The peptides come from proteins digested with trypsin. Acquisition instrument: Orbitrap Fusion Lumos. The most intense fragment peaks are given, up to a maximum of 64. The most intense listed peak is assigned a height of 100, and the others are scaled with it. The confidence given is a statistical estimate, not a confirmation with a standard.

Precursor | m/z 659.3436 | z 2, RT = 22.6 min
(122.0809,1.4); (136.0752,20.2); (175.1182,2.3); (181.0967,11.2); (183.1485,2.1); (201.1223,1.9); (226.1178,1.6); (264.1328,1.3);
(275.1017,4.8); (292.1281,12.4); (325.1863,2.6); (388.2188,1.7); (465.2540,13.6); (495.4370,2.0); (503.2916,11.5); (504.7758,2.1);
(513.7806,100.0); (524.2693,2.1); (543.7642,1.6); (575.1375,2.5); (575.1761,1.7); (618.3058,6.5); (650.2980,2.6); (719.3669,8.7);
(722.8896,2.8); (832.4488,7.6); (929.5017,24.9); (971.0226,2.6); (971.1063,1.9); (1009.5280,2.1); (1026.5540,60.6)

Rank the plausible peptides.
YQPPLTDSQLR (0.99)

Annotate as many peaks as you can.
175.1182 (y1+), 503.2916 (y4+), 719.3669 (y6+), 832.4488 (y7+), 929.5017 (y8+), 465.2540 (y8++), 1026.5540 (y9+), 513.7806 (y9++), 292.1281 (b2+), 1009.5280 (y9-NH3+), 504.7758 (y9-H2O++), 275.1017 (b2-NH3+), 264.1328 (a2+), 226.1178 (int QP), 524.2693 (int PPLTD), 136.0752 (imm(Y))

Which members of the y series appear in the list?
y1, y4, y6, y7, y8 and y9.